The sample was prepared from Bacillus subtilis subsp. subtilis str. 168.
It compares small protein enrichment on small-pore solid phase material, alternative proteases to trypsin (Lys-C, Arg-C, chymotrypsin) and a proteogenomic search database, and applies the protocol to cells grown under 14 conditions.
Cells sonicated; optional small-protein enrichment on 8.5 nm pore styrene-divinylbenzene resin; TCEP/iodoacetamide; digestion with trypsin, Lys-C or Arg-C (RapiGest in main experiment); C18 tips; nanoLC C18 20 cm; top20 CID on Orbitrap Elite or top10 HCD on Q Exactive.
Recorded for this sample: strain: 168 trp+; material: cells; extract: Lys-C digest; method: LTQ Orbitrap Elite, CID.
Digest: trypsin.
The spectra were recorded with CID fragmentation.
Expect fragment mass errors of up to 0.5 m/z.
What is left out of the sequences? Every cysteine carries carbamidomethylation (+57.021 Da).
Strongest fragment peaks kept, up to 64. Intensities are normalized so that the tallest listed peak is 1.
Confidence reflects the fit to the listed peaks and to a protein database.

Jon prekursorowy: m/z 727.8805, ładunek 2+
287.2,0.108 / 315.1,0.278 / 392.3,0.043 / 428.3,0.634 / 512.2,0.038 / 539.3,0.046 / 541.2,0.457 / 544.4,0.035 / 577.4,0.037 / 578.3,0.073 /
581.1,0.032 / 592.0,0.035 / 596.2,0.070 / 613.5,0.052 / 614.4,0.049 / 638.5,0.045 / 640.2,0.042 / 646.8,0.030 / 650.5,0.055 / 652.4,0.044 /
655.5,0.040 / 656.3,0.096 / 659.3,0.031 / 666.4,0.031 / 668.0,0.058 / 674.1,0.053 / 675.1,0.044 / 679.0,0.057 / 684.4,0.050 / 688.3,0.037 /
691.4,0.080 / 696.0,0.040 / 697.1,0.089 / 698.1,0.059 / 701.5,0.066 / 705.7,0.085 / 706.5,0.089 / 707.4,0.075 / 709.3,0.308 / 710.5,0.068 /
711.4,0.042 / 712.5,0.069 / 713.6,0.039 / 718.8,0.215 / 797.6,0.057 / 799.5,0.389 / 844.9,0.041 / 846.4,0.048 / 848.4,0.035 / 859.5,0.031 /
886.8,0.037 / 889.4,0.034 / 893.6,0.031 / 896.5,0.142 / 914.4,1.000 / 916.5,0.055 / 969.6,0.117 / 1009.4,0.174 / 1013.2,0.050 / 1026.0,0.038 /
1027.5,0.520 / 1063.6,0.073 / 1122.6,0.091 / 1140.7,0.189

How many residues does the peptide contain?
13 residues.

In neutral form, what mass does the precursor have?
1453.746 Da [(m/z − 1.00728) × 2].

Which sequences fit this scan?
- (+43.01)-TGLLIDPYFSGTK | fairly high, 90%

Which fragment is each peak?
287.2	a3 or y3-H2O
315.1	b3
392.3	y4
428.3	b4
539.3	y5
541.2	b5
656.3	b6
684.4	y6-H2O
718.8	parent-H2O++
799.5	y7
914.4	y8
916.5	b8
1027.5	y9
1063.6	b9
1122.6	y10-H2O or a10
1140.7	y10

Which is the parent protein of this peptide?
Glycerol kinase (glpK, P18157), residues 127 to 139.

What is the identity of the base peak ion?
The ion y8 accounts for m/z 914.4: the last 8 residues (DPYFSGTK), charge 1+.

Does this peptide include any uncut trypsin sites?
The peptide contains none.

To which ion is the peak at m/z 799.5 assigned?
Ion y7 is the peak at m/z 799.5: the last 7 residues (PYFSGTK), charge 1+.